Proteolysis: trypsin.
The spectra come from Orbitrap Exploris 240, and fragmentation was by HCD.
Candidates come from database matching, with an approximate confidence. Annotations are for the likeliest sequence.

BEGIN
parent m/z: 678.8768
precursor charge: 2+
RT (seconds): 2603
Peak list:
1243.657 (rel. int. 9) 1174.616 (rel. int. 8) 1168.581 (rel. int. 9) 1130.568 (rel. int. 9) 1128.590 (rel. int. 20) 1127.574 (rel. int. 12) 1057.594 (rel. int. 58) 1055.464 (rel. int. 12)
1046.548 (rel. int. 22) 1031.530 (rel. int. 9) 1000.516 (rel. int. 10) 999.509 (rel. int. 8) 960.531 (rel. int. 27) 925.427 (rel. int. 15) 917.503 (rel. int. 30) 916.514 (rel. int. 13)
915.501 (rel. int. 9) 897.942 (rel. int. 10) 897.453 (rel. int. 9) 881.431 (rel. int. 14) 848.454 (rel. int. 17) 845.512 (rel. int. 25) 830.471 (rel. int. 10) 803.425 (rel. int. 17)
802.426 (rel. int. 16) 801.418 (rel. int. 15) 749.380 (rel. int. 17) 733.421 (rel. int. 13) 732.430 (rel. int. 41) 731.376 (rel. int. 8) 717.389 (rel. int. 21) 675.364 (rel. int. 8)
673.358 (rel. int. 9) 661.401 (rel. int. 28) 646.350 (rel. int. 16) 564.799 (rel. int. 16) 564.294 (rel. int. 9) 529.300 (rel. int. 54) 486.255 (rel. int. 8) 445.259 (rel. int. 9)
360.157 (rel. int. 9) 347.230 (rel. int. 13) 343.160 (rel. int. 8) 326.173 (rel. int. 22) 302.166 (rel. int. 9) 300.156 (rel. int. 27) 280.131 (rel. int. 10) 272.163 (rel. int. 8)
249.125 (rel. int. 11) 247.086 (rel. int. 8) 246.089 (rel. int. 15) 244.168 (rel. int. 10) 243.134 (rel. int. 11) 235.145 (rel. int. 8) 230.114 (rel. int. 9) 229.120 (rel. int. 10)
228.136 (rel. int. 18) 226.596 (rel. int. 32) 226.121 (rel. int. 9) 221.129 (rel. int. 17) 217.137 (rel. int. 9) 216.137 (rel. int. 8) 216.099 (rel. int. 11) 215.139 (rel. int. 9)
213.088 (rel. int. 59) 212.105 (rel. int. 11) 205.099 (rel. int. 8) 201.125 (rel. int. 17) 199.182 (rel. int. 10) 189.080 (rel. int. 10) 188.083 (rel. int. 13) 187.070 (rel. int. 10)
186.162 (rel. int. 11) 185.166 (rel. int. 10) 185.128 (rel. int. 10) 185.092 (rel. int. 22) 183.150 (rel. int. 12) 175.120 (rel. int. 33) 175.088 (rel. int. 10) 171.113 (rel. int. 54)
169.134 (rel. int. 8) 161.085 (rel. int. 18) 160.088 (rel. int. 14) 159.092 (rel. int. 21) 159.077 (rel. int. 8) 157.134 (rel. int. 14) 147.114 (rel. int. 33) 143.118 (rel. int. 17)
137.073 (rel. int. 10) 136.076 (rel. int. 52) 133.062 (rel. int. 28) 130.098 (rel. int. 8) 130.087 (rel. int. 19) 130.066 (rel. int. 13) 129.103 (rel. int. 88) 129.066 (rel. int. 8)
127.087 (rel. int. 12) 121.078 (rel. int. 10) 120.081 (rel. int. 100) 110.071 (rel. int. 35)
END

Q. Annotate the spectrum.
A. 147.114 -> y1, 347.230 -> y3, 732.430 -> y7, 845.512 -> y8, 960.531 -> y9, 1057.594 -> y10, 529.300 -> y10++, 1243.657 -> y12, 171.113 -> b2, 300.156 -> b3, 129.103 -> y1-H2O, 130.087 -> y1-NH3, 143.118 -> a2, 272.163 -> a3, 326.173 -> internal PDL

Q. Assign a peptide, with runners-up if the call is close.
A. {"LGEPDLASQVSLK": "confident, 99%"}
Apparently also in the isolation window: ALQESLASELAAR, 2+, precursor 679.87. Ions: 175.120 -> y1, 185.128 -> b2, 646.350 -> y6, 717.389 -> y7, 830.471 -> y8, 917.503 -> y9, 1046.548 -> y10, 1174.616 -> y11